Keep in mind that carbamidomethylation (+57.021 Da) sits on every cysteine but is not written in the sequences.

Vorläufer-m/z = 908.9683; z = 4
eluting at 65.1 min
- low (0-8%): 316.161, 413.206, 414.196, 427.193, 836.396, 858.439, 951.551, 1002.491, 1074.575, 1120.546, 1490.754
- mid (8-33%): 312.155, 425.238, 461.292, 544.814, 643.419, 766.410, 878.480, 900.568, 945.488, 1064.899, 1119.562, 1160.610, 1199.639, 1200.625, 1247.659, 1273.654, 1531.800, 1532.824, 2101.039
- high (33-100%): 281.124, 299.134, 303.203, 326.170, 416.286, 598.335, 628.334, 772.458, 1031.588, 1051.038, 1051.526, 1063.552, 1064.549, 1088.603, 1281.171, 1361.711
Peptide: NTTQPLDSSKPLLHPVEEDGINSEMKENILGVK
Estimated confidence: strong
Runners-up: none in contention
Modifications: none | Formula: C156H258N42O55S | Calculated monoisotopic mass: 3631.8403 Da | Precursor mass error: +1.0 ppm | Matched intensity: 64% | Bonds covered: 14 of 32 | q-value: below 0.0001 | Residues the ladder does not order: N1-Q4, P5-K10, P11-L13, V16-D19, G20-I21, S23-E24, N28-I29, G31-K33
Marked peaks: 303.203 (y3) | 416.286 (y4) | 643.419 (y6) | 772.458 (y7) | 900.568 (y8) | 1031.588 (y9) | 1247.659 (y11) | 1361.711 (y12) | 1531.800 (y14) | 766.410 (y14^2) | 1002.491 (y18^2) | 2101.039 (y19) | 1051.038 (y19^2) | 1119.562 (y20^2) | 1281.171 (y23^2) | 1063.552 (y29^3) | 1532.824 (b14) | 1051.526 (b19^2) | 299.134 (b3-H2O) | 427.193 (b4-H2O) | 326.170 (int PLD) | 413.206 (int PLDS) | 628.334 (int PLDSSK)

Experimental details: The sample was sourced from Arabidopsis thaliana. Sample details: strain: Col-0; material: roots; treatment: naphthyl acetic acid; dose: 5 µM; time: 3 days after treatment (17 days growth); medium: 0.3x Murashige and Skoog, 1% sucrose, liquid; extract: anti-GFP co-immunoprecipitation of crosslinked microsomes. Digestion: trypsin. Source instrument: Q Exactive.